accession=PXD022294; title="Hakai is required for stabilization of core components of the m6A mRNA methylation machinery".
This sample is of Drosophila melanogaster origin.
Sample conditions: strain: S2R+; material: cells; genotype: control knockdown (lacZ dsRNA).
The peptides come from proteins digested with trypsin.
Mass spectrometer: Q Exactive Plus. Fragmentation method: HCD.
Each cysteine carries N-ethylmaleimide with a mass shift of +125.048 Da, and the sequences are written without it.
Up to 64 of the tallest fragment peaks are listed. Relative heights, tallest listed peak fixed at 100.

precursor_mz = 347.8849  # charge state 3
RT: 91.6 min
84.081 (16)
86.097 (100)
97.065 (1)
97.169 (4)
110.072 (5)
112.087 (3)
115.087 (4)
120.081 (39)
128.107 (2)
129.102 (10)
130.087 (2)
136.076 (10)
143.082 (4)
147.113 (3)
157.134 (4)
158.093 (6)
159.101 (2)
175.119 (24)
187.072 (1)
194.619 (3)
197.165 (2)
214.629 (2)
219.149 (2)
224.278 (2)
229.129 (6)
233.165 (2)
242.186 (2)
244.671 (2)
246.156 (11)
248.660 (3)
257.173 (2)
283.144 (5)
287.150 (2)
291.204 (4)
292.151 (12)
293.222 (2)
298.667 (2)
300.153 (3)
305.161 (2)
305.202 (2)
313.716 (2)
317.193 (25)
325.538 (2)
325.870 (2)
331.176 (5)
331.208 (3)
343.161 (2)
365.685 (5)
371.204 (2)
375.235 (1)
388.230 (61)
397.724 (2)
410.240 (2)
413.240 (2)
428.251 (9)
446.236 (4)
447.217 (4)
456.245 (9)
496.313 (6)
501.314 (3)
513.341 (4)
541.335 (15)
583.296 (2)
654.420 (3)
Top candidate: LKADLLAAAR (confident)
PTMs: none
Elemental formula: C46H84N14O13
Monoisotopic mass: 1040.6342 Da
Bonds covered: 7 of 9
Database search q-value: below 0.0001
Protein match: Rhea, isoform B (rhea, Q9VSL8)
Position in protein: 781-790
Taxon: Drosophila melanogaster
Precursor neutral mass: 1040.633 Da
Residues the ladder does not order: L1-K2, A3-D4
Fragment matches:
86.10	immonium L/I
388.23	y4
317.19	y3
175.12	y1
84.08	immonium K-17
541.34	b5
246.16	y2
428.25	b4
158.09	y1-17
229.13	y2-17
143.08	internal-AA
115.09	internal-AA-28
513.34	a5
194.62	y4^2
300.15	internal-ADL
501.31	y5
654.42	b6
112.09	immonium R-17
413.24	internal-ADLL
371.20	y4-17
159.10	y3^2
242.19	b2
410.24	b4-18
214.63	b4^2
187.07	internal-AD